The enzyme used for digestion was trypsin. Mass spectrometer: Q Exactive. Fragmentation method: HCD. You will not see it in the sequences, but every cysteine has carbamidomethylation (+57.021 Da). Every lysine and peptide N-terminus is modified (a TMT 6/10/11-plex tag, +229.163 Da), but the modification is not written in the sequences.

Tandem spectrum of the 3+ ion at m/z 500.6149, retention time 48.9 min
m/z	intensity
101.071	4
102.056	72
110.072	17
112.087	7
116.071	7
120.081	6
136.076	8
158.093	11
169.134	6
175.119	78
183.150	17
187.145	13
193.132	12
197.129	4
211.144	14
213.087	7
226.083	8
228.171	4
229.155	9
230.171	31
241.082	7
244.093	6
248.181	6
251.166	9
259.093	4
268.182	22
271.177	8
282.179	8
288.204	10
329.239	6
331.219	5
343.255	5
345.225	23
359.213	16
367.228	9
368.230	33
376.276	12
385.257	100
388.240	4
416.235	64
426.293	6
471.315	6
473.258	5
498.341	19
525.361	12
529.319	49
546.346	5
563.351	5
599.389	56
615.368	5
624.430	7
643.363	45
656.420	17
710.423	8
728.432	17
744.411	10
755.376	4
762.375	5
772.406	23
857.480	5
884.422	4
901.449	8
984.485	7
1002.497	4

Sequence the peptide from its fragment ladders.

With a charge of 3+, the precursor at m/z 500.6149 amounts to 1498.823 Da as a neutral molecule.

y series, reading in from the C-terminus, initial value water plus a proton (19.018):
y1 175.119: +156.101 = R
y2 288.204: +113.085 = L/I
y3 385.257: +97.053 = P
y4 498.341: +113.084 = L/I
y5 599.389: +101.048 = T
y6 728.432: +129.043 = E
y7 857.480: +129.048 = E
The last y ion falls 642.35 short of MH+, which corresponds to a gap of unknown composition

b fragments, read from the N-terminus, starting with one proton (1.007):
b1 359.213: +358.206 = E with the terminal +229.16
b2 416.235: +57.022 = G
b3 529.319: +113.084 = L/I
b4 643.363: +114.044 = N
b5 772.406: +129.043 = E
b6 901.449: +129.043 = E
b7 1002.497: +101.048 = T

The spectrum is assigned to EGINEETIPLR, calculated mass 1498.819 Da. Note that the steps do not separate L from I.

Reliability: secure
Peak assignments:
- Imm-E, 102.056
- Imm-R-NH3, 112.087
- y1-NH3, 158.093
- y1, 175.119
- internal-IP-CO, 183.150
- y3^2, 193.132
- internal-IP, 211.144
- internal-NE-H2O, 226.083
- whole tag, 230.171
- internal-EE-H2O, 241.082
- internal-NE, 244.093
- internal-EE, 259.093
- y2-NH3, 271.177
- y2, 288.204
- a1, 331.219
- b1, 359.213
- y3-NH3, 368.230
- y3, 385.257
- a2, 388.240
- b2, 416.235
- y4, 498.341
- b3, 529.319
- y5, 599.389
- a4, 615.368
- b4, 643.363
- y6-H2O, 710.423
- y6, 728.432
- a5, 744.411
- b5-NH3, 755.376
- b5, 772.406
- y7, 857.480
- b6-NH3, 884.422
- b6, 901.449
- b7-H2O, 984.485
- b7, 1002.497